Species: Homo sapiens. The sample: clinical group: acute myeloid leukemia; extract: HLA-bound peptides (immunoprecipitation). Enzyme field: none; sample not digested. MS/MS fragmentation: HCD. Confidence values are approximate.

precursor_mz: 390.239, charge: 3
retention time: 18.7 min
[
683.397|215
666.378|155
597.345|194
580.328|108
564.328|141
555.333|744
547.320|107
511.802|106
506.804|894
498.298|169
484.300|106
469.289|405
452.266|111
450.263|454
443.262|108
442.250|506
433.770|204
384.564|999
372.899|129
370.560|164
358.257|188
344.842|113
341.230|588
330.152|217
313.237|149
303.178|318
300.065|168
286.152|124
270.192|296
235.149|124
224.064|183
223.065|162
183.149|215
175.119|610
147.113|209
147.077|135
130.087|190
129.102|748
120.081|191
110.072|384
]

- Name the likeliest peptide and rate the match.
  RLAQQLRQR (confidence 99%)

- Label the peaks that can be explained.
  y1 +R at 175.119, y2 +Q at 303.178, y7++ at 450.263, y8++ +L at 506.804, b2 +RL at 270.192, b3 +A at 341.230, b4 +Q at 469.289, b4++ at 235.149, b5 +Q at 597.345, b7++ +LR at 433.770, y2-NH3 at 286.152, y3-NH3 at 442.250, y4-NH3 at 555.333, y5-NH3 at 683.397, b4-NH3 at 452.266, a3 at 313.237, parent-NH3+++ at 384.564

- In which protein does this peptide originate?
  Vacuolar protein sorting-associated protein 51 homolog (VPS51, Q9UID3), residues 232 to 240.

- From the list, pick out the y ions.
  y1, y2, y7 and y8.

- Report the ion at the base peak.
  Peak at m/z 384.564, assigned parent-NH3+++: the whole peptide after loss of ammonia.

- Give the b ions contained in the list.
  b2, b3, b4, b5 and b7.